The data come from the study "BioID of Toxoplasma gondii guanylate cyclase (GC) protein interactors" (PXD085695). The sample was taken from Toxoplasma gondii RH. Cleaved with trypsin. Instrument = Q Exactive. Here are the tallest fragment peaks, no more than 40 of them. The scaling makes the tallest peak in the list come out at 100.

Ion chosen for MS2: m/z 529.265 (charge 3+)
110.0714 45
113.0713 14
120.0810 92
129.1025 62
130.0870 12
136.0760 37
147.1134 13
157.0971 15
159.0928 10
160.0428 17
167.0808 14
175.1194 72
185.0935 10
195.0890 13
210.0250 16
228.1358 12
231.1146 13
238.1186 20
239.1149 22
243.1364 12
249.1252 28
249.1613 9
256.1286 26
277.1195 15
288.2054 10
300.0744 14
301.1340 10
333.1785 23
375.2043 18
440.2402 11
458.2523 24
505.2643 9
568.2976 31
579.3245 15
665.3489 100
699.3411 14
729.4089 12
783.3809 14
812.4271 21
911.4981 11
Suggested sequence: EFLEPSAFPGAGAHR
Match confidence: high, 90%
Modified residues: none | Formula: C72H104N20O21 | Intensity explained: 57% | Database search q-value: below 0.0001 | Taxon: Toxoplasma gondii | Precursor neutral mass: 1584.773 Da
Assignments:
110.07,Imm-H
120.08,Imm-F
157.10,internal PS-CO
167.08,internal PS-H2O
175.12,y(1)
185.09,internal PS
238.12,internal PSA-H2O
243.14,internal LE
249.13,a(2)
256.13,internal PSA
277.12,b(2)
333.18,y(7)^2+
440.24,y(4)
568.30,y(6)
665.35,y(7)
812.43,y(8)